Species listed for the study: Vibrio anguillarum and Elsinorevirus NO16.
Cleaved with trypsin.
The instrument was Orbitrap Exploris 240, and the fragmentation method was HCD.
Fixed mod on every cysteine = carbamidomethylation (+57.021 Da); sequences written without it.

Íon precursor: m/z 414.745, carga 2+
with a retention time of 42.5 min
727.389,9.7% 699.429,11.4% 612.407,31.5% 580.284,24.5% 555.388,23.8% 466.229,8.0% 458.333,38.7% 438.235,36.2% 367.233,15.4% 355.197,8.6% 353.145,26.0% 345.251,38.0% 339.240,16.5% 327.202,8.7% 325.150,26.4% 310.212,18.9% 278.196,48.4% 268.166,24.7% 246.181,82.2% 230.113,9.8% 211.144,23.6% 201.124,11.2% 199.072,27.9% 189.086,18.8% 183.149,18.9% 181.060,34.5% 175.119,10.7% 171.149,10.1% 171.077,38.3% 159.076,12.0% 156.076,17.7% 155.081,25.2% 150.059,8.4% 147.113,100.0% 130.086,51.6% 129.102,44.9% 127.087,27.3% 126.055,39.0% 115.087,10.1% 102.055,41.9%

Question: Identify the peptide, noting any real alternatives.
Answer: ESGPLVVK (99%)

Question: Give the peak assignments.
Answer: a1 = 102.055; internal GP-CO = 127.087; y1-H2O = 129.102; y1-NH3 = 130.086; y1 = 147.113; internal GP = 155.081; internal PL-CO = 183.149; a2 = 189.086; b2-H2O = 199.072; internal PL = 211.144; y2 = 246.181; internal GPL = 268.166; y5++ = 278.196; internal PLV = 310.212; y3 = 345.251; b4-H2O = 353.145; internal SGPL = 355.197; internal GPLV = 367.233; y4 = 458.333; b5-H2O = 466.229; y5 = 555.388; y6 = 612.407

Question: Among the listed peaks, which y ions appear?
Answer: y1, y2, y3, y4, y5 and y6.

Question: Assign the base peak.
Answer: The signal at m/z 147.113 is annotated y1: the last residue (K), charge 1+.

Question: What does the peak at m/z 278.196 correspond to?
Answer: m/z: 278.196 | Ion: y5++ | Description: the last 5 residues (PLVVK), charge 2+